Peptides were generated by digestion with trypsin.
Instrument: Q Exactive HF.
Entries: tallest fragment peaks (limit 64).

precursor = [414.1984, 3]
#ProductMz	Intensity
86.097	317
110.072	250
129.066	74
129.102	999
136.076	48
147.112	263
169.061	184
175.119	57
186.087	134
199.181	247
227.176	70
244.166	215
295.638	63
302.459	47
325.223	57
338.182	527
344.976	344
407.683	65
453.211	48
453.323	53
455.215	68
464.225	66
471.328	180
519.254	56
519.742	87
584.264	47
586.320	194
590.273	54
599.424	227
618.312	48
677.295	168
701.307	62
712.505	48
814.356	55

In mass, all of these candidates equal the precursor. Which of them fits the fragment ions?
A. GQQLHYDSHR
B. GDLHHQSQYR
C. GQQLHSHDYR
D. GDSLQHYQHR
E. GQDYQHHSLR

The answer is C. Matched ions (b and y): 6 for A, 2 for B, 10 for C, 1 for D and 2 for E.

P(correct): 99%
Explained peaks:
| m/z | ion |
|---|---|
| 86.097 | L/I immonium |
| 110.072 | H immonium |
| 136.076 | Y immonium |
| 169.061 | b2-NH3 |
| 175.119 | y1 |
| 186.087 | b2 |
| 295.638 | y4(2+) |
| 338.182 | y2 |
| 407.683 | y6(2+) |
| 453.211 | y3 |
| 455.215 | y7-H2O(2+) |
| 464.225 | y7(2+) |
| 519.254 | y8-H2O(2+) |
| 519.742 | y8-NH3(2+) |
| 590.273 | y4 |
| 677.295 | y5 |
| 814.356 | y6 |